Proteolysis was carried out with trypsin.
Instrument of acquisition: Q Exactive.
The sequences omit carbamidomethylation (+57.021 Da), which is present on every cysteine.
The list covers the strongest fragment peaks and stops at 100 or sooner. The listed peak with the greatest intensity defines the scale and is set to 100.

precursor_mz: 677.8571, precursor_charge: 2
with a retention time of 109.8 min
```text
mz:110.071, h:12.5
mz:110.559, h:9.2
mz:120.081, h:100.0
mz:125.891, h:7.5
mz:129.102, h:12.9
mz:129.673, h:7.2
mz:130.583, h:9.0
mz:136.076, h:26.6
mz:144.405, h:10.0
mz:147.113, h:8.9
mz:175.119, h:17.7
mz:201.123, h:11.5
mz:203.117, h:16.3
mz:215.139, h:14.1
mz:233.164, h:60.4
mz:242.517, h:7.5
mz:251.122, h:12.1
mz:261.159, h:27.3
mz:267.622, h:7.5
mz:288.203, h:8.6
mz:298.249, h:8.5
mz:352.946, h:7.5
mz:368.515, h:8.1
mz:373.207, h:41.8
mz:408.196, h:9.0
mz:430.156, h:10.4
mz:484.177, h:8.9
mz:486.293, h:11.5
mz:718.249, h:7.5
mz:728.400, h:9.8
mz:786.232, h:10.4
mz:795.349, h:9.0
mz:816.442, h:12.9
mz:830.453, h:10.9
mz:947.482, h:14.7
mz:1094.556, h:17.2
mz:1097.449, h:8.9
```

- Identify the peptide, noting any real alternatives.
    FLFMTQTLPEK (confidence 99%)

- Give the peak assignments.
  120.081 = imm F | 233.164 = a_2+ | 373.207 = y_3+ | 261.159 = b_2+ | 1094.556 = y_9+ | 947.482 = y_8+ | 215.139 = internal TL | 129.102 = y_1-H2O+ | 816.442 = y_7+ | 486.293 = y_4+ | 147.113 = y_1+

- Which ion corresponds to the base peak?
  Identity of m/z 120.081: imm F - the immonium ion of phenylalanine.

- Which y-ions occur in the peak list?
  y1, y3, y4, y7, y8 and y9.